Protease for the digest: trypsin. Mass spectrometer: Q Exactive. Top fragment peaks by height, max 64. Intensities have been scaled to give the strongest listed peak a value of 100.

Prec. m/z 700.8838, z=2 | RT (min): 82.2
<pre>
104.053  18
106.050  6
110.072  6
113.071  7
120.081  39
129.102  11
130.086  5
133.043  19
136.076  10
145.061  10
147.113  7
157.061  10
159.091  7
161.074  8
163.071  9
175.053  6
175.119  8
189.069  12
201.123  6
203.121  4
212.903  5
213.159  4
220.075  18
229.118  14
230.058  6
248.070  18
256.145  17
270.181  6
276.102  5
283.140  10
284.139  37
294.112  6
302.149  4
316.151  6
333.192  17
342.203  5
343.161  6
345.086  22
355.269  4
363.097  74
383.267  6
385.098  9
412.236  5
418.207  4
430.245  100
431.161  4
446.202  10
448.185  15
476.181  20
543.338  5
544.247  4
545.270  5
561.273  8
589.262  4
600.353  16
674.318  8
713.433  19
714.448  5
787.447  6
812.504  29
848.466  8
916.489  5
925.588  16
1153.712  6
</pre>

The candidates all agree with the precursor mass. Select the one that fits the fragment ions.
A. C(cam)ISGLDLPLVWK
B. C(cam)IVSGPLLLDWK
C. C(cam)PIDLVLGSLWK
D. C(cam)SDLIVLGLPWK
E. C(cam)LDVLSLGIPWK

The answer is D. Series b and y, matched ions: 2 for A, 2 for B, 2 for C, 11 for D and 6 for E.

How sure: confident
Peaks accounted for: 129.10: y1-H2O | 130.09: y1-NH3 | 133.04: a1 | 147.11: y1 | 159.09: immonium W | 201.12: int(DL-CO) | 213.16: int(IV) | 220.08: a2 | 229.12: int(DL) | 230.06: b2-H2O | 248.07: b2 | 256.15: int(PW-CO) | 270.18: int(VLG) | 284.14: int(PW) | 316.15: int(SDL) | 333.19: y2 | 342.20: int(DLI) | 345.09: b3-H2O | 363.10: b3 | 383.27: int(IVLG) | 412.24: y3-H2O | 430.25: y3 | 448.19: a4 | 476.18: b4 | 561.27: a5 | 589.26: b5 | 600.35: y5 | 713.43: y6 | 812.50: y7 | 925.59: y8